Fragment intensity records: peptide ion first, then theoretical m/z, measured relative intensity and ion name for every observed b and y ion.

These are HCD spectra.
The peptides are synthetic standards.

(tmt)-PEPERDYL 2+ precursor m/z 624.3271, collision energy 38
132.102 7 y1
295.165 10 y2
419.735 28 b5²⁺
456.266 100 b2
477.248 88 b6²⁺
553.318 4 b3
558.780 12 b7²⁺
566.293 26 y4
682.361 34 b4
792.389 71 y6
921.431 5 y7

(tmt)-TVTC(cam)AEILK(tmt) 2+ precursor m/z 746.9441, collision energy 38
331.218 85 b1
376.276 100 y1
430.286 49 b2
489.360 62 y2
531.334 27 b3
602.444 32 y3
691.365 25 b4
731.486 20 y4
762.402 21 b5
802.524 17 y5
891.444 67 b6
962.554 14 y6
1004.528 28 b7
1063.602 20 y7
1117.612 12 b8
1162.670 9 y8

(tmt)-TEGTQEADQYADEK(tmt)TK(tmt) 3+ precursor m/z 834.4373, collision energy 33
331.218 16 b1
376.276 23 y1
417.794 18 y3²⁺
460.260 29 b2
477.323 20 y2
482.316 100 y4²⁺
539.829 12 y5²⁺
575.348 10 y6²⁺
618.330 13 b4
656.879 12 y7²⁺
720.909 68 y8²⁺
746.388 19 b5
778.422 5 y9²⁺
813.941 12 y10²⁺
875.431 23 b6
878.462 6 y11²⁺
942.491 5 y12²⁺
946.468 13 b7
963.624 13 y4
1012.994 12 b14²⁺
1021.526 19 y14²⁺
1061.495 58 b8
1063.518 15 b15²⁺
1078.651 15 y5
1086.047 12 y15²⁺
1149.688 12 y6
1189.553 6 b9
1312.751 5 y7
1352.617 10 b10
1538.681 20 b12

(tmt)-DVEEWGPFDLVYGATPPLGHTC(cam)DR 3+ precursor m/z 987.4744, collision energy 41
175.119 22 y1
290.146 4 y2
345.197 24 b1
373.156 4 y6²⁺
429.698 4 y7²⁺
444.266 17 b2
450.177 4 y3
478.224 13 y8²⁺
526.751 21 y9²⁺
551.224 8 y4
573.308 38 b3
688.283 6 y5
702.351 100 b4
745.305 18 y6
858.389 6 y7
888.430 64 b5
945.452 87 b6
955.441 22 y8
1052.494 45 y9
1153.542 6 y10
1189.573 5 b8
1224.579 5 y11
1281.600 15 y12
1304.600 25 b9
1444.664 8 y13

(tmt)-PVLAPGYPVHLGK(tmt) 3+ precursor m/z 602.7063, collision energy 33
342.224 95 y4²⁺
376.276 7 y1
391.758 3 y5²⁺
426.291 8 b2
433.297 100 y2
440.284 43 y6²⁺
521.816 4 y7²⁺
539.375 15 b3
546.381 68 y3
598.853 12 y9²⁺
610.413 52 b4
630.869 29 b10²⁺
634.372 2 y10²⁺
683.440 33 y4
687.411 7 b11²⁺
764.487 22 b6
782.509 7 y5
879.561 9 y6
927.550 32 b7
1024.603 1 b8
1123.671 16 b9
1196.699 2 y9